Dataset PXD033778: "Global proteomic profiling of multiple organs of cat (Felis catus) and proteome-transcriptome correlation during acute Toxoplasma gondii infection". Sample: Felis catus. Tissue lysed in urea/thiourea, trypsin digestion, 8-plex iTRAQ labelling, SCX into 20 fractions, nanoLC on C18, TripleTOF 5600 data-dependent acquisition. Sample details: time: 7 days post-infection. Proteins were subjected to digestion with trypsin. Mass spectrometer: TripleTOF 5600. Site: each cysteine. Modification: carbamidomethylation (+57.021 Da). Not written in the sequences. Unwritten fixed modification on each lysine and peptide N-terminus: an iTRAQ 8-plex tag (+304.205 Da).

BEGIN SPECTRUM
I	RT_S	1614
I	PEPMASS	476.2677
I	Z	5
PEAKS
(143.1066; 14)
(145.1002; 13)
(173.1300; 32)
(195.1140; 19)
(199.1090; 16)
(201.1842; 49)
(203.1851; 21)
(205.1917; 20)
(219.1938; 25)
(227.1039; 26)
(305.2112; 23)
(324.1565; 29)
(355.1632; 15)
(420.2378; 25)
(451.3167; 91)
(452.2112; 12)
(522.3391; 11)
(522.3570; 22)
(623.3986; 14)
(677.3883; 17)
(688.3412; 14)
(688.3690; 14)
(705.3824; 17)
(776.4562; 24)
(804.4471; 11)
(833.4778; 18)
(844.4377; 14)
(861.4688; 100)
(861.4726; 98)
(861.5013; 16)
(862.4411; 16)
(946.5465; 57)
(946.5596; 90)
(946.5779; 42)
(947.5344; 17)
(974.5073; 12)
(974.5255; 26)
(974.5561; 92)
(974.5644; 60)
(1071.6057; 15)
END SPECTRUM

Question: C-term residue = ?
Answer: Lysine (K)

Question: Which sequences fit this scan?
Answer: {"DREVGIPPEQSLETAK": "near certain"}

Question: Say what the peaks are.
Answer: intact tag 305.21, PPE internal 324.16, b1 420.24, y1 451.32, PPEQ internal 452.21, y2 522.36, y3 623.40, a3 677.39, b3 705.38, a4 776.46, b4 804.45, a5 833.48, b5-NH3 844.44, b5 861.47, a6 946.56, b6 974.56, b7 1071.61

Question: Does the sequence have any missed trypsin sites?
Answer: Yes; the enzyme missed 1, after R2.

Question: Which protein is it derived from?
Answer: Actin related protein 3 (ACTR3, A0ABI7YX96), residues 380 to 395.

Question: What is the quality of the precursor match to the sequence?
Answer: Error in ppm: -3.7 (calculated m/z 476.2695).